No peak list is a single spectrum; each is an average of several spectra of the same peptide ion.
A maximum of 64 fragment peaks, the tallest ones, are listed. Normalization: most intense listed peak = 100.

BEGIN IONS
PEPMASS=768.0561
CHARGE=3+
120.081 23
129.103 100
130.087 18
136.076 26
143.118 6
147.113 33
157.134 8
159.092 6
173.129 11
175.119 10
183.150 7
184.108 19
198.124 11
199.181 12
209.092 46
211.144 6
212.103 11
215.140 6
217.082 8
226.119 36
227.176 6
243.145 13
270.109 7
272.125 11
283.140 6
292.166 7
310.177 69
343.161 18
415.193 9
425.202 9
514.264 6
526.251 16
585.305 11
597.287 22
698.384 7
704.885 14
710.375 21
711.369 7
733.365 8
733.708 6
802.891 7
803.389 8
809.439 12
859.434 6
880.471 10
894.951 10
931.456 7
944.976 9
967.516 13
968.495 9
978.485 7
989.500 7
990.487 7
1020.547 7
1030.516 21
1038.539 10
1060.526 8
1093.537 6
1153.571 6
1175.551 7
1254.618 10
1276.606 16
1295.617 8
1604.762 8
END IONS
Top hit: NKGDVAIGATVTDASAVLATDYK, carrying a sodium ion in place of a proton (+21.982 Da) at an undetermined site 0.99
Protein match: Flagellar hook-associated protein 1 (flgK, P33235)
Species: Escherichia coli
Assignments:
| m/z | ion |
|---|---|
| 129.10 | y1-H2O |
| 130.09 | y1-NH3 |
| 136.08 | imm(Y) |
| 147.11 | y1 |
| 217.08 | internal-TD |
| 226.12 | b2-NH3 |
| 243.15 | b2 |
| 272.13 | internal-GDV |
| 283.14 | b3-NH3 |
| 292.17 | y2-H2O |
| 310.18 | y2 |
| 343.16 | internal-GDVA |
| 415.19 | b4 |
| 425.20 | y3 |
| 514.26 | b5 |
| 526.25 | y4 |
| 585.31 | b6 |
| 597.29 | y5 |
| 698.38 | b7 |
| 710.38 | y6 |
| 711.37 | y6 iso1 |
| 802.89 | y16^2 |
| 803.39 | y16^2 iso1 |
| 809.44 | y7 |
| 859.43 | y17^2 |
| 880.47 | y8 |
| 894.95 | y18^2 |
| 967.52 | y9 |
| 1020.55 | y10-H2O |
| 1030.52 | y21^2 |
| 1038.54 | y10 |
| 1175.55 | y11 |
| 1276.61 | y12 |
| 1604.76 | y16 |

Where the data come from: The sample is from Escherichia coli. Fragmentation by HCD.